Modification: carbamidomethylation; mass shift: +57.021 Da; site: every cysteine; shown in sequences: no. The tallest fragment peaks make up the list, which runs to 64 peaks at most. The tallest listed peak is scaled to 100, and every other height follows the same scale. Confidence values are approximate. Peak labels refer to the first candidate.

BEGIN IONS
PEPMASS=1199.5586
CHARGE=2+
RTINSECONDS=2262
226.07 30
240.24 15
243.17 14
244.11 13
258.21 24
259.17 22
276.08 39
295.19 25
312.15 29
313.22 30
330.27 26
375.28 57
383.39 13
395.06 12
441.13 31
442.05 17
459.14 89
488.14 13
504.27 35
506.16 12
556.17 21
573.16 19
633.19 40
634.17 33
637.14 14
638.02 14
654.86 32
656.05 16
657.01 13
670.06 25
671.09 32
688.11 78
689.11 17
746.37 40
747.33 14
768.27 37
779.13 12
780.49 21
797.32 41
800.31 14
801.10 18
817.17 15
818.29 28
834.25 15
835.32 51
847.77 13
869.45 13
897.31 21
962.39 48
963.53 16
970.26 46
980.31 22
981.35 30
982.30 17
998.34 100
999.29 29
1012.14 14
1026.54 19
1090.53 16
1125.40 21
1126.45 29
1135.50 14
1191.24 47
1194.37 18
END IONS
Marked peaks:
276.08: y2 +EK
375.28: y3 +V
504.27: y4 +E
633.19: y5 +E
746.37: y6 +I
962.39: y8 +SE
1090.53: y9 +Q
459.14: b4
573.16: b5 +N
688.11: b6 +D
835.32: b7 +F
998.34: b8 +Y
1194.37: b10 +PV
654.86: b11 2+ +N
1126.45: b19 2+
312.15: b3-H2O
441.13: b4-H2O
556.17: b5-NH3
818.29: b7-NH3
980.31: b8-H2O
981.35: b8-NH3
970.26: y16 2+ or a8
689.11: b6 iso1
747.33: y6 iso1
963.53: y8 iso1
982.30: b8-NH3 iso1
999.29: b8 iso1
Assignment: SNKENDFYPVNQSEIEEVEK 99%
Mods: none | Chemical formula: C103H156N26O40 | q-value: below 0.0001 | Protein: Immunity protein YxxD (yxxD, P40737) | Position in protein: 8-27 | Neutral mass: 2397.103 Da

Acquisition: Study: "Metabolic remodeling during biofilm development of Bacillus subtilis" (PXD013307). Sample species: Bacillus subtilis subsp. subtilis NCIB 3610 = ATCC 6051 = DSM 10. Conditions of this sample: strain: NCIB 3610; material: pellicle biofilm cells; time: 32 h. Enzyme used for proteolysis: trypsin. Fragmented using HCD. Expect fragment mass errors of up to 0.5 m/z.